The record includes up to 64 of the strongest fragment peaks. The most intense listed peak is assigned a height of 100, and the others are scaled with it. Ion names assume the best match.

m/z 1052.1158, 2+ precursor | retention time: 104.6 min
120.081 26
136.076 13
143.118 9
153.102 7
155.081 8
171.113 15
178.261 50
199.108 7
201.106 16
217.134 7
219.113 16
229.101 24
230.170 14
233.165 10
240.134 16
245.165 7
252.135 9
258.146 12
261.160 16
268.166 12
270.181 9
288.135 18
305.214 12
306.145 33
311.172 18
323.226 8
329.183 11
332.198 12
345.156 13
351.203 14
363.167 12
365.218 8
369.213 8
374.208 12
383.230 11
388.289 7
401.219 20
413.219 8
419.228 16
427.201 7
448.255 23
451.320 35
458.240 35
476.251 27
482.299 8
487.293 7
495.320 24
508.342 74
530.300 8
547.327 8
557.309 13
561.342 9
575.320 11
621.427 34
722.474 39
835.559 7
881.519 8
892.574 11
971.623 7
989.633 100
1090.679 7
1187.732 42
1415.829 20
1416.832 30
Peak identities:
y7 989.633
y2 508.342
y9 1187.732
y4 722.474
y1 451.320
b5-H2O 458.240
y3 621.427
SAF internal 306.145
y11 13C 1416.832
b5 476.251
imm(F) 120.081
PM internal 229.101
a5 448.255
y11 1415.829
b4-H2O 311.172
SAF-H2O internal 288.135
ISAF internal 419.228
FL internal 261.160
AF internal 219.113
b3-H2O 240.134
PM-CO internal 201.106
b2 171.113
b3 258.146
AFL internal 332.198
PGL internal 268.166
whole tag 305.214
b4 329.183
y6 892.574
FL-CO internal 233.165
a2 143.118
TPGL internal 369.213
PG internal 155.081
PGLTL internal 482.299
PT internal 199.108
b2-H2O 153.102
y8 1090.679
PMPT internal 427.201
y7-H2O 971.623
y5 835.559
Shortlist:
1. GISAFLVPMPTPGLTLGK(+304.21)	moderate, 80%
2. GISAFVLPMPTPGLTLGK(+304.21)	very low, 15%
The peaks leave doubt about the order of one residue pair.

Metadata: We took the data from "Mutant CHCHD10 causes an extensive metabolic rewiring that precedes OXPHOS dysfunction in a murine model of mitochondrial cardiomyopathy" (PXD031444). organism=Mus musculus. Sample details: material: heart. The proteins had been digested by trypsin. These are HCD spectra acquired on Orbitrap Fusion Lumos.